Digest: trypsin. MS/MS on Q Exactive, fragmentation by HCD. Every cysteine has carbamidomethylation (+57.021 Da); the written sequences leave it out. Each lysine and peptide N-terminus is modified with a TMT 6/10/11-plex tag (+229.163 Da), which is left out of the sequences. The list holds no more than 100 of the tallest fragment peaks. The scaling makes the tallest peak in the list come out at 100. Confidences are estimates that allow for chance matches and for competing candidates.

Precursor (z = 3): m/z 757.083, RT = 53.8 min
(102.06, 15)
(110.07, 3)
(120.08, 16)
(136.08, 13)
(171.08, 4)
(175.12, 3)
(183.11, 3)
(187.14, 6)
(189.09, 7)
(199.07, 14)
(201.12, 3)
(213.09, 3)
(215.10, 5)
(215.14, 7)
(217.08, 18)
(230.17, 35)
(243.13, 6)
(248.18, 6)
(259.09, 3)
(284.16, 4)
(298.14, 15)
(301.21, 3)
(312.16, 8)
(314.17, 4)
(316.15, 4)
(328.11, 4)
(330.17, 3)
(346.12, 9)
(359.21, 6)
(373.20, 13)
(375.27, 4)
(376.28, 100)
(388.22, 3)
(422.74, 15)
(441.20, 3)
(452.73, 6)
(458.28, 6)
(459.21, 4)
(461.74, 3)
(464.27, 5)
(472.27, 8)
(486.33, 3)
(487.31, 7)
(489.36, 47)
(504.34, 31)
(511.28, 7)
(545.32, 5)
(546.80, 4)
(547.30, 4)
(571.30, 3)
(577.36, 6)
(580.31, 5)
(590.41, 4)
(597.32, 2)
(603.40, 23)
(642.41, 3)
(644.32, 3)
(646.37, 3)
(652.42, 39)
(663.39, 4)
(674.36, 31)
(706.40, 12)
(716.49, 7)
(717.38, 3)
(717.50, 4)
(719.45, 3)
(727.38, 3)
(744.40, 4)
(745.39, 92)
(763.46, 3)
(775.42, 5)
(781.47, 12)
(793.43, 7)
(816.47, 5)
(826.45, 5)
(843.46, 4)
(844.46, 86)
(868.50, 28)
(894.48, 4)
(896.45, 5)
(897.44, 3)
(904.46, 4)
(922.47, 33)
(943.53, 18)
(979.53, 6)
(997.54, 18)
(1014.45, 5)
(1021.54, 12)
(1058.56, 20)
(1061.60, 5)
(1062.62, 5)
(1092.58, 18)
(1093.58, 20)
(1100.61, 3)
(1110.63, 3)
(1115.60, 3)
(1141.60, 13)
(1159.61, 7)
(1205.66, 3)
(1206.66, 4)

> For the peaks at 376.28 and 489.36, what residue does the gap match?
Gap: 113.08 | Match: leucine or isoleucine (L/I) | Residue mass: 113.08

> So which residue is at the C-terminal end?
Lysine, i.e. K.

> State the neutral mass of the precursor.
The calculation (m/z − 1.00728) × 3 returns 2268.227 Da.

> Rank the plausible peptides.
* EVSEAVVDTLESEYLK (confidence 0.99)

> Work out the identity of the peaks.
  102.06 E immonium
  136.08 Y immonium
  187.14 int(TL-CO)
  189.09 int(SE-CO)
  199.07 int(SE-H2O)
  215.10 int(VD)
  215.14 int(TL)
  217.08 int(SE)
  230.17 whole tag
  243.13 int(LE)
  298.14 int(VSE-H2O)
  312.16 int(DTL-H2O)
  314.17 int(VVD)
  316.15 int(VSE)
  328.11 int(ESE-H2O)
  330.17 int(DTL)
  346.12 int(ESE)
  359.21 b1+
  376.28 y1+
  458.28 b2+
  459.21 int(DTLE)
  489.36 y2+
  545.32 b3+
  646.37 a4+
  652.42 y3+
  674.36 b4+
  727.38 b5-H2O+
  745.39 b5+
  763.46 y4-H2O+
  781.47 y4+
  816.47 a6+
  826.45 b6-H2O+
  844.46 b6+
  868.50 y5+
  943.53 b7+
  979.53 y6-H2O+
  997.54 y6+
  1058.56 b8+
  1110.63 y7+
  1141.60 b9-H2O+
  1159.61 b9+

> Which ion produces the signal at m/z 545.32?
The peak at m/z 545.32 comes from b3+, that is, the first 3 residues (EVS), charge 1+.

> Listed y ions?
y1, y2, y3, y4, y5, y6 and y7.

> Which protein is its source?
Basement membrane-specific heparan sulfate proteoglycan core protein (HSPG2, P98160), residues 110 to 125.

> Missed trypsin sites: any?
Missed sites: 0.